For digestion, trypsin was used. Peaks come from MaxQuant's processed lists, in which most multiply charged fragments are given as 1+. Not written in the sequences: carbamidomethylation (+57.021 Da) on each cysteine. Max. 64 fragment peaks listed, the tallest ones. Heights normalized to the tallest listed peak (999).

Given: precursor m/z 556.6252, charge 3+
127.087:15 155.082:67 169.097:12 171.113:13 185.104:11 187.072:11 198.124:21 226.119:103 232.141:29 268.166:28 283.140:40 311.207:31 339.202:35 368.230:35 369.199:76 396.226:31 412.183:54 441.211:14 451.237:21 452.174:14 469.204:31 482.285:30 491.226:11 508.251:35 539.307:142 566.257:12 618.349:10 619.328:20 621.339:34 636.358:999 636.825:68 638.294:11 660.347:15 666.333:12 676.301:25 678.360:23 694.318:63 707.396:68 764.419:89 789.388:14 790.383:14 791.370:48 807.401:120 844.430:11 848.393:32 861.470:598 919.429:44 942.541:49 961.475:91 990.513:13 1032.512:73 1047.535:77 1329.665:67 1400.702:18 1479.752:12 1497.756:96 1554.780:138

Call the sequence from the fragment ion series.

Precursor record: m/z 556.6252 | charge 3+ | neutral mass 1666.854 Da.

The y ladder begins at 19.018 (water plus a proton) and is read from the C-terminus:
y2 232.141: +213.123 = possibly G + R, or N + V (order not shown)
y3 369.199: +137.058 = H
y4 482.285: +113.086 = L/I
y5 539.307: +57.022 = G
y6 636.358: +97.051 = P
y7 707.396: +71.038 = A
y8 764.419: +57.023 = G
y9 861.470: +97.051 = P
y10 990.513: +129.043 = E
y11 1047.535: +57.022 = G
y 1329.665: +282.130 = an open gap
y 1400.702: +71.037 = A
y 1497.756: +97.054 = P
y 1554.780: +57.024 = G
What is left from the last y ion to MH+: 113.08 = L/I

From the N-terminus, the b series, with one proton (1.007) as its origin:
b2 171.113: +170.106 = possibly A + V, or G + L/I (order not shown)
b3 268.166: +97.053 = P
b4 339.202: +71.036 = A
b5 396.226: +57.024 = G
b7 621.339: +225.113 = possibly P + Q (order not shown)
b8 678.360: +57.021 = G
b9 807.401: +129.041 = E
b11 961.475: +154.074 = possibly G + P (order not shown)
b12 1032.512: +71.037 = A

Result: LGPAG<225.113>GEPGAPGLH<213.123>, incomplete where a mass is shown. Leu and Ile weigh the same, so both are written L.

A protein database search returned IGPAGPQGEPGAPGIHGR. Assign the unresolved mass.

225.113 Da is PQ, whose residues add up to 225.111.
213.123 Da is GR, whose residues add up to 213.123.
Its calculated mass is 1666.854 Da, and the precursor gives 1666.854.

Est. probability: 99%
Ions assigned:
mz,ion
127.09,int(GP-CO)
155.08,int(GP)
169.10,int(PA)
171.11,b2
185.10,y3 2+
187.07,int(GE)
198.12,int(PQ-CO)
226.12,int(PQ)
232.14,y2
268.17,b3
283.14,int(GPQ)
311.21,a4
339.20,b4
368.23,a5
369.20,y3
396.23,b5
412.18,int(PQGE)
482.29,y4
508.25,int(PAGPQG)
539.31,y5
566.26,int(PQGEPG)
619.33,y6-NH3
621.34,b7
636.36,y6
636.83,y13 2+
660.35,b8-H2O
678.36,b8
707.40,y7
764.42,y8
789.39,b9-H2O
807.40,b9
861.47,y9
961.48,b11
990.51,y10
1032.51,b12
1047.54,y11
1329.67,y14
1400.70,y15
1479.75,y16-H2O
1497.76,y16
1554.78,y17